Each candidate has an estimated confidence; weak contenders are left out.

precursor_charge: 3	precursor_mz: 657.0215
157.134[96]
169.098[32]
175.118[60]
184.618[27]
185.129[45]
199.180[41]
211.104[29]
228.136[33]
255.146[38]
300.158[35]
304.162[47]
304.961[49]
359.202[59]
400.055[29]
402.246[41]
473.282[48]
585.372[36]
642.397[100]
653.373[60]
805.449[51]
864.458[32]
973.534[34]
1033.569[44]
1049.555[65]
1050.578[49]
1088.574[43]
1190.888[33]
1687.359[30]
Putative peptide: VQSAAVHGELLDYLAGLGR (prob. 90%)
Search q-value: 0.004
From protein: Universal stress protein Rv2028c (Rv2028c, P9WFD9)
Location: 219-237
Organism: Mycobacterium tuberculosis
What each peak is:
157.134[96] [unknown]
169.098[32] [unknown]
175.118[60] [y1]
184.618[27] [unknown]
185.129[45] [unknown]
199.180[41] [unknown]
211.104[29] [b2-NH3]
228.136[33] [b2]
255.146[38] [unknown]
300.158[35] [int. GEL]
304.162[47] [unknown]
304.961[49] [unknown]
359.202[59] [unknown]
400.055[29] [unknown]
402.246[41] [y4]
473.282[48] [y5]
585.372[36] [unknown]
642.397[100] [unknown]
653.373[60] [unknown]
805.449[51] [unknown]
864.458[32] [y8]
973.534[34] [unknown]
1033.569[44] [unknown]
1049.555[65] [unknown]
1050.578[49] [unknown]
1088.574[43] [b11-NH3]
1190.888[33] [unknown]
1687.359[30] [unknown]
Likely interfering peptide: AARPVASPALDLYGLLSPR (3+), giving y3 359.202, y5 585.372, y6 642.397, b7 653.373, y9 1033.569

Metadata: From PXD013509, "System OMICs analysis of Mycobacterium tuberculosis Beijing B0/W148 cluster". organism=Mycobacterium tuberculosis. The sample: material: cells; medium: Middlebrook 7H9 with OADC; extract: whole-cell lysate, in-gel trypsin digest. The peptides come from proteins digested with trypsin. Data acquired on Q Exactive.